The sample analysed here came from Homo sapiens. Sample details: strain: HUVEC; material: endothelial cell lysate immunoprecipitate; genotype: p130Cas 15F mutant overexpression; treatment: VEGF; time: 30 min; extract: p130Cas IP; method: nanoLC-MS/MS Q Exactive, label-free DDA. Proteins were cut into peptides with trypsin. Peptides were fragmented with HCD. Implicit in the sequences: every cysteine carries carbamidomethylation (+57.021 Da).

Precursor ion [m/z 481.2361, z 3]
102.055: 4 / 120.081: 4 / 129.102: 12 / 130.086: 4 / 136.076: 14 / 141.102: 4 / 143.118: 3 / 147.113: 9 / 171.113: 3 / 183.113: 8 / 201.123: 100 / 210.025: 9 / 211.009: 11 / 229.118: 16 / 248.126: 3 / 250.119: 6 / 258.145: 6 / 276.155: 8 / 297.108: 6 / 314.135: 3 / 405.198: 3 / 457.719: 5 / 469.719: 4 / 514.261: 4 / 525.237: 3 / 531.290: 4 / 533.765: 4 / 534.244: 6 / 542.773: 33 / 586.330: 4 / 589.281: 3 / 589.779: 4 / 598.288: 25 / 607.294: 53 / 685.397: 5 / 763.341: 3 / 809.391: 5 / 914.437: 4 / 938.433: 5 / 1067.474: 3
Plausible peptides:
1. DLEGLSQ[Deamidated]RHEEK | almost certain
Modifications: deamidation on Q7; Molecular formula: C59H96N18O24; Monoisotopic mass: 1440.6845 Da; Precursor error: +1.4 ppm; Cleavages seen: 7 of 11; Protein match: Myosin-9 (MYH9, P35579); Location: 1393-1404; Protein's organism: Homo sapiens
Assigned peaks: immonium E = 102.055, y1-18 = 129.102, y1-17 = 130.086, int. GL-28 = 143.118, y1 = 147.113, int. GL = 171.113, a2 = 201.123, b2 = 229.118, y2-18 = 258.145, y2 = 276.155, y3 = 405.198, y7^2 = 457.719, y8^2 = 514.261, y9-18^2 = 533.765, y9^2 = 542.773, y10-18^2 = 598.288, y10^2 = 607.294, y6-18 = 809.391, y7 = 914.437